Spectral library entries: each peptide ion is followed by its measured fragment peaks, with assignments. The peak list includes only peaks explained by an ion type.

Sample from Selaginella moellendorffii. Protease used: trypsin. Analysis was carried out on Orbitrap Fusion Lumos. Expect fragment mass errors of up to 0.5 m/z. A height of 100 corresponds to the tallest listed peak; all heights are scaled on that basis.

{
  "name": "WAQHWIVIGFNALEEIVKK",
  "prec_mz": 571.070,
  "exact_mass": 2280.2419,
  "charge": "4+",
  "mz": [397.95,412.01,454.31,461.45,624.72,681.30,699.55,730.84,787.42,822.60,823.59,921.69],
  "intensity": [24,10,13,13,88,100,44,91,10,9,6,9],
  "ion": ["y10+++","b6++","y12+++","b7++","y11++","y12++","y18+++","y13++","y14++","b6+","b6+ isotope","b7+"]
}
Posterior probability: 99%

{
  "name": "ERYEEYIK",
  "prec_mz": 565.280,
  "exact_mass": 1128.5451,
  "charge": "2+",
  "mz": [423.45,424.43,501.00,552.42,556.57,578.38,707.44,708.41,844.56,852.50,870.53,871.54,965.64,983.65,984.64],
  "intensity": [8,3,34,7,100,6,18,8,4,3,33,14,4,43,23],
  "ion": ["y3+","y3+ isotope","y7++","y4+","precursor-H2O++","b4+","b5+","b5+ isotope","y6+","b6-H2O+","b6+","b6+ isotope","b7-H2O+","b7+","b7+ isotope"]
}
Posterior probability: 99%

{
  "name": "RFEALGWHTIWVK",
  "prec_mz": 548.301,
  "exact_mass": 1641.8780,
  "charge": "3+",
  "mz": [392.51,432.40,485.57,499.58,504.47,514.17,541.12,542.63,570.73,617.49,618.40,629.48,646.59,647.55,674.57,675.59,690.77,699.76,749.26,783.67,784.60,860.67,861.64],
  "intensity": [22,8,34,38,13,18,12,100,6,15,7,13,53,19,40,19,17,68,90,27,15,40,23],
  "ion": ["y6++","y3+","y7++","b8++","b4+","y8++","b9-H2O++","precursor-H2O+++","y9++","b5+","b5+ isotope","y5-NH3+","y5+","y5+ isotope","b6+","b6+ isotope","b11-H2O++","b11++","b12++","y6+","y6+ isotope","b7+","b7+ isotope"]
}
Posterior probability: 99%